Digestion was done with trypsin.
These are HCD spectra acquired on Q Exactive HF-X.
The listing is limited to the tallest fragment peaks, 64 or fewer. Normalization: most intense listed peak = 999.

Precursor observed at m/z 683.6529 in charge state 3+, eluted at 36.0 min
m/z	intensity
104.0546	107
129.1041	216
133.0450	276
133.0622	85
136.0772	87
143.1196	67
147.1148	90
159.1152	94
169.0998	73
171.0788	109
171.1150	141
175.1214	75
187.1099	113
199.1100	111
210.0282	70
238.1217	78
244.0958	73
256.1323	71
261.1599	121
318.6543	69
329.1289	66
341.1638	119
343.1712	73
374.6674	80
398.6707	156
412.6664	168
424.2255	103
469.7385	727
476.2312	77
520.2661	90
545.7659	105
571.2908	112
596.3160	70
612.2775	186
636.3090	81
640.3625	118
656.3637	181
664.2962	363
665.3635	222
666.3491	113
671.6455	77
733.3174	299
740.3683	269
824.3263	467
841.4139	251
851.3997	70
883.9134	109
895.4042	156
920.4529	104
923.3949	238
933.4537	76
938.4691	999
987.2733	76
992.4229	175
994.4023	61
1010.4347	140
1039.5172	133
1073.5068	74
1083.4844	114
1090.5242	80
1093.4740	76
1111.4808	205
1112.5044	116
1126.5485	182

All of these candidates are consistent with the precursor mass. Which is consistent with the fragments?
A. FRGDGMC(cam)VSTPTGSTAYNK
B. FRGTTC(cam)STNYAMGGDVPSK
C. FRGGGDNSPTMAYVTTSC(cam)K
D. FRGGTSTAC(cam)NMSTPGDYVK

Option A: FRGDGMC(cam)VSTPTGSTAYNK. Compare the matched b and y ions: 17 for A, 1 for B, 2 for C and 1 for D.

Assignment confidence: 99%
Ions assigned:
938.4691  y9
469.7385  y9^2
824.3263  b7
664.2962  b6
133.0450  imm. C(cam)
740.3683  y7
841.4139  y8
923.3949  b8
129.1041  y1-H2O
1111.4808  b10
1126.5485  y11
992.4229  b9-H2O
412.6664  b7^2
895.4042  a8
171.1150  int(TP-CO)
1010.4347  b9
1039.5172  y10
261.1599  y2
1083.4844  a10
187.1099  int(VS)
199.1100  int(TP)
104.0546  imm. M
920.4529  y9-H2O
424.2255  y3
159.1152  int(VS-CO)
147.1148  y1
520.2661  y10^2
136.0772  imm. Y
238.1217  int(PTG-H2O)
476.2312  b4
1093.4740  b10-H2O
169.0998  int(VS-H2O)
256.1323  int(PTG)
596.3160  y5